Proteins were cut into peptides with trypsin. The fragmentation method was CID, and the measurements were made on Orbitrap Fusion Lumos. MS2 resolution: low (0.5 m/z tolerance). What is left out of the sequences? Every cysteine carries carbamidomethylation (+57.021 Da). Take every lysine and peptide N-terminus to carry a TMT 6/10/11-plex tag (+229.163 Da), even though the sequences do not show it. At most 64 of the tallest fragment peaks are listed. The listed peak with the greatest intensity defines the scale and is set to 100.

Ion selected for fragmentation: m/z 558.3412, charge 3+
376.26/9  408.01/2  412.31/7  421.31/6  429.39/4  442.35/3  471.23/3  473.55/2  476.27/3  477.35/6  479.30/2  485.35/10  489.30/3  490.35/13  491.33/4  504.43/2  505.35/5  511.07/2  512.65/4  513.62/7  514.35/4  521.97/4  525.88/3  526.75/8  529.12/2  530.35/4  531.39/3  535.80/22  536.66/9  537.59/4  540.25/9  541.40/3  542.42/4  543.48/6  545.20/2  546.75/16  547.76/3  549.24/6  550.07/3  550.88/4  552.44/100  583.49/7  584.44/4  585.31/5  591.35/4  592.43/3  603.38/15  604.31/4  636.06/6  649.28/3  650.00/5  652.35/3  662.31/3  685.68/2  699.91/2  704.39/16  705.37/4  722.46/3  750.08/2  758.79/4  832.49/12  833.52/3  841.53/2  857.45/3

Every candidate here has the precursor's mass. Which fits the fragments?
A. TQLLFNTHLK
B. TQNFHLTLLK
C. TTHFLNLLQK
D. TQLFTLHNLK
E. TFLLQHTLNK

Selected: E, TFLLQHTLNK. The b and y ion matches total 9 for A, 10 for B, 7 for C, 8 for D and 13 for E.

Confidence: 99%
Interpreted peaks: 376.26 [y_1], 490.35 [y_2], 603.38 [y_3], 841.53 [y_5], 591.35 [b_3], 832.49 [b_5], 535.80 [b_7^2], 526.75 [b_7-H2O^2], 485.35 [y_6^2 or b_6^2], 704.39 [y_4 or b_4], 552.44 [precursor-H2O^3], 491.33 [y_2 M+1], 604.31 [y_3 M+1], 833.52 [b_5 M+1]